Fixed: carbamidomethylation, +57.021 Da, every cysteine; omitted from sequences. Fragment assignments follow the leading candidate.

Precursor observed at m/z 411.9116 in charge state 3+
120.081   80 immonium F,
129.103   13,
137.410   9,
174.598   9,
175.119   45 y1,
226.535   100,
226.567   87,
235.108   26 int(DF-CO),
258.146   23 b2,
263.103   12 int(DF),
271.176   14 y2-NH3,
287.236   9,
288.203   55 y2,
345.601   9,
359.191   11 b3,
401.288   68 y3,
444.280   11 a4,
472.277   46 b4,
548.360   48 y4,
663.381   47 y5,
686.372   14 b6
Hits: {"KETLVDFLIR": "99%"}
Mods: none
Molecular formula: C57H96N14O16
Monoisotopic mass: 1232.7129 Da
Precursor mass error: +0.1 ppm
Bond coverage: 8 of 9
Protein: ATP citrate synthase (FOMPIDRAFT_1056543, S8DIY9)
Residues: 193-202
Residues the ladder does not order: K1-E2

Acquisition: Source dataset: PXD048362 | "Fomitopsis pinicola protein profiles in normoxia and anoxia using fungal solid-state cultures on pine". The sample was prepared from Fomitopsis pinicola. The peptides result from digestion with trypsin. Data were collected on Orbitrap Exploris 480.